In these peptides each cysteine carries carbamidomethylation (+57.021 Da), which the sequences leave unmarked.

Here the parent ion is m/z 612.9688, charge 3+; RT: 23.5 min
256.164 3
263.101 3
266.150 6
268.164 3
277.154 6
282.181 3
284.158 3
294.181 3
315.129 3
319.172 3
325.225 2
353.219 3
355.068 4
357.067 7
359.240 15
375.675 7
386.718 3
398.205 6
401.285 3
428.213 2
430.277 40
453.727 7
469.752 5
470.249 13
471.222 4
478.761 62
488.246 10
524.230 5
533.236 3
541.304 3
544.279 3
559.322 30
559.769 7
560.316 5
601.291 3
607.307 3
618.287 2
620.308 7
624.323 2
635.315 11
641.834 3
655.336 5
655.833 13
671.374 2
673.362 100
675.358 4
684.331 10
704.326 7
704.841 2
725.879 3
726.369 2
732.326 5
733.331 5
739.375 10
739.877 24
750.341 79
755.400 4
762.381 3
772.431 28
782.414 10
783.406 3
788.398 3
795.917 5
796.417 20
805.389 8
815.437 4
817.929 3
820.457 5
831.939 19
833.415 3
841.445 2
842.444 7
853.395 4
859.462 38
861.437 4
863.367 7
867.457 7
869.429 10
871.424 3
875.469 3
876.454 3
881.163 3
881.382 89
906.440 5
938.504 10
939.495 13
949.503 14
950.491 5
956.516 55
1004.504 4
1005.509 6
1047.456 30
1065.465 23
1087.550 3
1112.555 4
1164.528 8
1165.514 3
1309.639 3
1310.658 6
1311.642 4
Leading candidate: KGTSNFDMPSVNEALAR
ID confidence: 0.99
Competing matches: none
Calculated mass: 1835.8836 Da; Matched intensity: 69%; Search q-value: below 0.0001; From protein: Peptidase C39 domain-containing protein (MXAN_0115, Q1DG25); Residues: 134-150; Measured neutral mass: 1835.885 Da
Fragment matches:
* 359.24 = y3
* 430.28 = y4
* 559.32 = y5
* 673.36 = y6
* 772.43 = y7
* 386.72 = y7++
* 859.46 = y8
* 956.52 = y9
* 478.76 = y9++
* 1087.55 = y10
* 544.28 = y10++
* 488.25 = b5
* 635.32 = b6
* 750.34 = b7
* 375.68 = b7++
* 881.38 = b8
* 1065.47 = b10
* 533.24 = b10++
* 1164.53 = b11
* 541.30 = y5-H2O
* 755.40 = y7-NH3
* 841.45 = y8-H2O
* 842.44 = y8-NH3
* 938.50 = y9-H2O
* 939.50 = y9-NH3
* 469.75 = y9-H2O++
* 470.25 = y9-NH3++
* 471.22 = b5-NH3
* 618.29 = b6-NH3
* 732.33 = b7-H2O
* 863.37 = b8-H2O
* 1047.46 = b10-H2O
* 524.23 = b10-H2O++
* 256.16 = int. ALA
* 263.10 = int. FD
* 266.15 = int. PSV-H2O
* 284.16 = int. PSV
* 315.13 = int. NEA
* 398.21 = int. PSVN
* 428.21 = int. NEAL

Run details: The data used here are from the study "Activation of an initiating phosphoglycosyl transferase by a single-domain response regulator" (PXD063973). This sample is of Myxococcus xanthus DK 1622 origin. Conditions of this sample: strain: DK1622 background; material: cells. Peptides were produced with trypsin as the protease. Acquisition: HCD on Orbitrap Exploris 480.